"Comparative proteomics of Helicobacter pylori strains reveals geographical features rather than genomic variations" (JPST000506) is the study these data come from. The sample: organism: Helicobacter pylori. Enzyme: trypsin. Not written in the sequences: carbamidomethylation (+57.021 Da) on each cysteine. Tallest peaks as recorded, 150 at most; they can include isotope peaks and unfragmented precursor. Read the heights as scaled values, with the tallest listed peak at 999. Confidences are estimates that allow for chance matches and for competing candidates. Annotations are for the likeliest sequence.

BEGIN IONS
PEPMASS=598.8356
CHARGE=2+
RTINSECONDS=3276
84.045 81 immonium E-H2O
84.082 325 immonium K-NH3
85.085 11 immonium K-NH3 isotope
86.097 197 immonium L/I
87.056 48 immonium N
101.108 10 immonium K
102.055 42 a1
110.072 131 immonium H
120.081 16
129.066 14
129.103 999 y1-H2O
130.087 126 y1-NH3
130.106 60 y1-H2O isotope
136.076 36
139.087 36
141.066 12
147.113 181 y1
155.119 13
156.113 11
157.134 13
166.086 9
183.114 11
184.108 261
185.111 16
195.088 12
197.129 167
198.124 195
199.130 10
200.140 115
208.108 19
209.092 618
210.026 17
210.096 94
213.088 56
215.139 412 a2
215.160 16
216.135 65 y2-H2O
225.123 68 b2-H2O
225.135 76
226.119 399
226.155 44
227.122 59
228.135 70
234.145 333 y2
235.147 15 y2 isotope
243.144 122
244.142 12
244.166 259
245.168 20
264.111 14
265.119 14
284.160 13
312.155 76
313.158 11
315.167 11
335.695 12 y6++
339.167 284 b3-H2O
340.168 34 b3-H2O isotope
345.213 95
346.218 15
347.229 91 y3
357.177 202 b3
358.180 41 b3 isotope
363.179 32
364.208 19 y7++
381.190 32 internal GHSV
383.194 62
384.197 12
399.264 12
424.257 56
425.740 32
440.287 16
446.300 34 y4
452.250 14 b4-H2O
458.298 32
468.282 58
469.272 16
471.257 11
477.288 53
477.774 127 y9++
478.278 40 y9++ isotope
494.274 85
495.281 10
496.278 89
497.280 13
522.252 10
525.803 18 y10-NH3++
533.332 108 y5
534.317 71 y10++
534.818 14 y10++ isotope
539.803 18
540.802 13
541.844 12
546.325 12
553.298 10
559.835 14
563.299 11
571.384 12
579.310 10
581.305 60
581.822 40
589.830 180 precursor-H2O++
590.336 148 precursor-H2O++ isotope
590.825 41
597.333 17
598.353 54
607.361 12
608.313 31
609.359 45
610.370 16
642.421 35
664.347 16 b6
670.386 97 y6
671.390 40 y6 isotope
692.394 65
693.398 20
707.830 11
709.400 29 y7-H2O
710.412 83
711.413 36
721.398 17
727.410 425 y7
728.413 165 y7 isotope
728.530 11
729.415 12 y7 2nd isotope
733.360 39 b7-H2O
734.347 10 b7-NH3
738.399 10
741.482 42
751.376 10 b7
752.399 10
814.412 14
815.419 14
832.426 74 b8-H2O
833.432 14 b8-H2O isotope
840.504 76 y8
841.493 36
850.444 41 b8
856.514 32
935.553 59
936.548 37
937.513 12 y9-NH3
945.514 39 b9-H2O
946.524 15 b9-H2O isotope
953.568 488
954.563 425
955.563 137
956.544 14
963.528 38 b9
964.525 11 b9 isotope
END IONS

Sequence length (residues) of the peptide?
It has 11 residues.

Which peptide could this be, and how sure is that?
ELNIGHSVISK, probability 99%
Likely co-fragmented peptide: NKPDVALLTPK (2+), giving b2 243.144, y2 244.166, y3 345.213, y4 458.298, y5 571.384, y6 642.421, y8 856.514, y9 953.568